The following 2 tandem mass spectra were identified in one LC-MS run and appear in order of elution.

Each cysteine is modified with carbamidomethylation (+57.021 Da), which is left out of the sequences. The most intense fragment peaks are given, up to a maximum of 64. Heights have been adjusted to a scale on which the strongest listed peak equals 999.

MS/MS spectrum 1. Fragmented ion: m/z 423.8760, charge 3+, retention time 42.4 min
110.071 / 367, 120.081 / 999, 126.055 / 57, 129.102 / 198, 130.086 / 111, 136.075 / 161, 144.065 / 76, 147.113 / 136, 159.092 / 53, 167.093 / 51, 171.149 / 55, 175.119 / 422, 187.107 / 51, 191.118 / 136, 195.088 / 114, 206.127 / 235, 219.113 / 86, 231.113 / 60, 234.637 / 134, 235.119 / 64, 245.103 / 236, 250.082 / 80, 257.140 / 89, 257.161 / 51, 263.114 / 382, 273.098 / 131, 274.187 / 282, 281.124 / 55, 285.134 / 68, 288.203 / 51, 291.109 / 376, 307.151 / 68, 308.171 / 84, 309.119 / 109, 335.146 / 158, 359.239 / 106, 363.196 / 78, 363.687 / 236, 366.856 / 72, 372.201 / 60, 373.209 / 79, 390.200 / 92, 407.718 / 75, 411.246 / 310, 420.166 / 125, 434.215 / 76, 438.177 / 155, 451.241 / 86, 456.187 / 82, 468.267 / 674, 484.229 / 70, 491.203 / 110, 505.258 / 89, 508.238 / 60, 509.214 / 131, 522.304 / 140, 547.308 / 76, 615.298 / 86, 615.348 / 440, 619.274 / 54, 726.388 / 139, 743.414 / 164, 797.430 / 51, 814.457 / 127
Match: [Acetyl]-EHFAQFGHVR (confidence 0.99)
Modifications: acetylation on the N-terminus; Theoretical neutral mass: 1268.6051 Da; Share of listed intensity explained: 58%
Fragment annotation: 110.071 = imm H | 120.081 = imm F | 144.065 = a1 | 167.093 = GH-CO internal | 175.119 = y1 | 191.118 = FA-CO internal | 195.088 = GH internal | 206.127 = y3++ | 219.113 = FA internal | 234.637 = y4++ | 257.140 = HF-CO internal | 257.161 = y2-NH3 | 274.187 = y2 | 281.124 = a2 | 285.134 = HF internal | 291.109 = b2-H2O | 308.171 = y5++ | 309.119 = b2 | 363.687 = y6-NH3++ | 366.856 = y9+++ | 372.201 = y6++ | 407.718 = y7++ | 411.246 = y3 | 438.177 = b3-H2O | 451.241 = y4-NH3 | 456.187 = b3 | 468.267 = y4 | 484.229 = HFAQ internal | 509.214 = b4-H2O

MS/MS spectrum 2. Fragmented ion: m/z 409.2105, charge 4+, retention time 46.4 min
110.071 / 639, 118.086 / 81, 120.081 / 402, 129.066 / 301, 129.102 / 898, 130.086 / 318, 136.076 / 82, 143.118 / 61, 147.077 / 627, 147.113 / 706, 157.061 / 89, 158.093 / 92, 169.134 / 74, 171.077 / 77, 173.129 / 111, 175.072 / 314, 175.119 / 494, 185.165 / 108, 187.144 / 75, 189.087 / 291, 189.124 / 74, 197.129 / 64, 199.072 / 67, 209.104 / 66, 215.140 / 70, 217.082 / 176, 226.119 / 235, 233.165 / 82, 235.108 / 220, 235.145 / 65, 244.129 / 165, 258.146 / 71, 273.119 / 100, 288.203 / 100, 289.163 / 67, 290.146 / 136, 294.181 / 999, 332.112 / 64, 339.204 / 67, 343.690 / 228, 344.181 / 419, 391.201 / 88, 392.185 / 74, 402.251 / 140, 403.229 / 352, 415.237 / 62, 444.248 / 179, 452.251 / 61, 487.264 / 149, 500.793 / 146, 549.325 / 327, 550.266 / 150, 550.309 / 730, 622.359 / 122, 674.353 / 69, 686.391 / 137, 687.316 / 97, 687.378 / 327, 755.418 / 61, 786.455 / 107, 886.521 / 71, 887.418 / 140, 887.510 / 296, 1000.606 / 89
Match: SSSEDKITVHFIN[Deamidated]R (confidence 0.99)
Modifications: deamidation on N13; Theoretical neutral mass: 1632.8107 Da; Share of listed intensity explained: 36%
Fragment annotation: 110.071 = imm H | 120.081 = imm F | 147.077 = a2 | 157.061 = b2-H2O | 158.093 = y1-NH3 | 175.072 = b2 | 175.119 = y1 | 273.119 = y2-NH3 | 290.146 = y2 | 332.112 = SED internal | 344.181 = y5++ | 403.229 = y3 | 415.237 = y10+++ | 444.248 = y7++ | 487.264 = y12+++ | 550.309 = y4

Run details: The sample under study is from Homo sapiens. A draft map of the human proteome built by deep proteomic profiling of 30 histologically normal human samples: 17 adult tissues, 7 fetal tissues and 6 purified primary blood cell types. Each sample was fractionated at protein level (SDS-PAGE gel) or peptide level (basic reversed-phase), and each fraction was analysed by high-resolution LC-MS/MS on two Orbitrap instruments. Sample conditions: clinical group: histologically normal; time: adult; material: adrenal gland; extract: SDS-PAGE gel protein fractionation; method: gel fractionation, LTQ Orbitrap Elite; fraction: 22. Digestion: trypsin. Fragment ions were generated by HCD.